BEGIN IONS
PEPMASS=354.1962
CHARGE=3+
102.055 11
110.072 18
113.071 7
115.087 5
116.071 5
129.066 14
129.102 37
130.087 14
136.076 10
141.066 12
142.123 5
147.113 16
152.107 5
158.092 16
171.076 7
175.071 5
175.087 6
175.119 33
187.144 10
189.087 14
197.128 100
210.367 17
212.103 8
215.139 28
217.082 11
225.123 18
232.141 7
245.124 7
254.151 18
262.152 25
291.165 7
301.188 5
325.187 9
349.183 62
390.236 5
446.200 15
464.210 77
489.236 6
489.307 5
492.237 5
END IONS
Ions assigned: 102.055 (immonium E); 158.092 (y1-NH3+); 175.119 (y1+); 245.124 (y4++); 489.236 (y4+)
Candidates:
- KQTLTNAER | probable, 85%
PTMs: none | Formula: C43H77N15O16 | Theoretical neutral mass: 1059.5673 Da | Error: -0.5 ppm | Share of listed intensity explained: 11% | Bonds covered: 2 of 8 | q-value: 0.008 | Observed mass: 1059.567 Da | Residues whose order the peaks leave open: K1-T5, N6-E8

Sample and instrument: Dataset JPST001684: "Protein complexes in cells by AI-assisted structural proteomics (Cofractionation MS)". The sample was obtained from Bacillus subtilis subsp. subtilis str. 168. Conditions of this sample: strain: 168. Proteins were subjected to digestion with trypsin. Mass spectrometer: Q Exactive.